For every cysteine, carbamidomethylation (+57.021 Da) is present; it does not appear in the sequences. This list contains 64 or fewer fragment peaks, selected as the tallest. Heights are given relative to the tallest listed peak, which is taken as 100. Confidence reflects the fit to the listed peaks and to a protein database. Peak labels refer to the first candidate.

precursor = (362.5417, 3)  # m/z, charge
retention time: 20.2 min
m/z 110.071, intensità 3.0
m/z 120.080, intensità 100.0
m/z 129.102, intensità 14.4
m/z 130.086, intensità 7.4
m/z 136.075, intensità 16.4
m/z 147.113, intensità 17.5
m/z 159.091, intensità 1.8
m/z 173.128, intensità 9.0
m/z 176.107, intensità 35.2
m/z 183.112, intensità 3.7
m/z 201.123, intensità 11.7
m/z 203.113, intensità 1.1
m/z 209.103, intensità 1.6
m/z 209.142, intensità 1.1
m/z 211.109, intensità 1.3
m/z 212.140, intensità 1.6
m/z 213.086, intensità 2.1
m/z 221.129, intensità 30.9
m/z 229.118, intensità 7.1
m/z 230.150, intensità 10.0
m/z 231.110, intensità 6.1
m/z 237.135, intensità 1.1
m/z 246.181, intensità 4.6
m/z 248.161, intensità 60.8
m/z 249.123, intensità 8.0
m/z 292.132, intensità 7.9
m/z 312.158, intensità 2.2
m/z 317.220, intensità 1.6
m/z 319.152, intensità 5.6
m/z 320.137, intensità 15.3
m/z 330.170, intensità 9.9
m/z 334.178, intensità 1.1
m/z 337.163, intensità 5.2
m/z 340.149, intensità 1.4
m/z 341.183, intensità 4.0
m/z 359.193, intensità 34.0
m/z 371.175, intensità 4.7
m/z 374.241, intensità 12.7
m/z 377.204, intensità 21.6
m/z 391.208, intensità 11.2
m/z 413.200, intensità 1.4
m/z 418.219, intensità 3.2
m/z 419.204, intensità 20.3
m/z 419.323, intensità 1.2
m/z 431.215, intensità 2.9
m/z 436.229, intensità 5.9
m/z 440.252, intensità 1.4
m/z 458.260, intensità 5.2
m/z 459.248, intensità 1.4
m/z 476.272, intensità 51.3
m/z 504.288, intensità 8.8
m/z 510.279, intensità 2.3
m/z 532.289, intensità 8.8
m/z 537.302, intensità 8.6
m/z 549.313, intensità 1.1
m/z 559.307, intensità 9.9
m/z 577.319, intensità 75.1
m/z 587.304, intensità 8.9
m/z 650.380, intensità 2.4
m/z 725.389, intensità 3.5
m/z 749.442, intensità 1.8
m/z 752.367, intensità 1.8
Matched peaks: 147.113 (y1+ +K), 246.181 (y2+ +V), 317.220 (y3+ +A), 374.241 (y4+ +G), 537.302 (y5+ +Y), 650.380 (y6+ +I), 749.442 (y7+ +V), 337.163 (b3+ +QAH), 436.229 (b4+ +V), 549.313 (b5+ +I), 129.102 (y1-H2O+), 130.086 (y1-NH3+), 319.152 (b3-H2O+), 320.137 (b3-NH3+), 418.219 (b4-H2O+), 419.204 (b4-NH3+), 532.289 (b5-NH3+), 752.367 (b7-NH3+), 110.071 (H immonium), 136.075 (Y immonium)
Possible sequences:
  QAHVIYGAVK (confidence 0.99)
Modifications: none; Calculated mass: 1084.6029 Da; Bonds covered: 7 of 9; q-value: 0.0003; Source protein: Gag protein (gag, O96739); Residues: 59-68; Protein's organism: Drosophila melanogaster; Neutral mass: 1084.603 Da; Order taken from the database: Q1-H3

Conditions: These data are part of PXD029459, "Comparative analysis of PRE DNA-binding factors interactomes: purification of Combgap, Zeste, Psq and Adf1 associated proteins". Sample from Drosophila melanogaster. S2 nuclear extract immunoprecipitated with antibody-coupled protein A Sepharose, SDS elution, TCA precipitation, SDC reduction/alkylation, trypsin digestion, SDB-RPS StageTip cleanup; nanoLC C18 reverse phase, Orbitrap Fusion Lumos, DDA with HCD. Recorded for this sample: strain: S2 cells; material: nuclear extract; extract: immunoprecipitation eluate. Protease: trypsin. Tandem mass spectra were obtained on Orbitrap Fusion Lumos.